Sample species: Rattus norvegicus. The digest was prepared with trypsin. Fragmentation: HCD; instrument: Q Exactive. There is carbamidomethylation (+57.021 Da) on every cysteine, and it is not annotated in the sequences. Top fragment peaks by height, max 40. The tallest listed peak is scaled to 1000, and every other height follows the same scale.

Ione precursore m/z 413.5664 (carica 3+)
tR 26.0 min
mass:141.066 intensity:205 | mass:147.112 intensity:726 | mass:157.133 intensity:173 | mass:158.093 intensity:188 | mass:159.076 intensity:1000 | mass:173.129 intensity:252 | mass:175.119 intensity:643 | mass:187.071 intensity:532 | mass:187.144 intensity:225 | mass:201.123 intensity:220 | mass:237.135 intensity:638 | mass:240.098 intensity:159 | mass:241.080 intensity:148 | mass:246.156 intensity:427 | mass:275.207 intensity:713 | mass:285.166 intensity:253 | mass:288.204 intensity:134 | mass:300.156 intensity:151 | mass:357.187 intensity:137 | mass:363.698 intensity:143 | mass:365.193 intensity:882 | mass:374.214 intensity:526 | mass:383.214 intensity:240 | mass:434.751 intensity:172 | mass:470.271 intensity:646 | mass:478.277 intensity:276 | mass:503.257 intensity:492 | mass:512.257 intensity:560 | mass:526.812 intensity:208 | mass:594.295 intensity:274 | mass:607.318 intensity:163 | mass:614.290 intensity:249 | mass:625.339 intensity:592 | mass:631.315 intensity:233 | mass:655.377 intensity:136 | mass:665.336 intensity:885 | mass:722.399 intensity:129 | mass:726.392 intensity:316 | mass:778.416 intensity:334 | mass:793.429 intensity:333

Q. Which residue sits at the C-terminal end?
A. That is lysine (K).

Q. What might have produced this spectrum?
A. DAIAGRPPADKK (0.99)

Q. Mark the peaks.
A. 147.112 y(1)+ | 275.207 y(2)+ | 655.377 y(6)+ | 434.751 y(8)++ | 470.271 y(9)++ | 526.812 y(10)++ | 187.071 b(2)+ | 300.156 b(3)+ | 778.416 b(8)+ | 159.076 a(2)+ | 285.166 int(AGR)

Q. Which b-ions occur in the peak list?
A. b2, b3 and b8.

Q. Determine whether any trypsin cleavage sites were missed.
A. Missed cleavages: 1; C-terminal to K11.

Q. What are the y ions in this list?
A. y1, y2, y6, y8, y9 and y10.

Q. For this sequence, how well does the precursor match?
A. The calculated value is m/z 413.5666, and the resulting error is -0.4 ppm.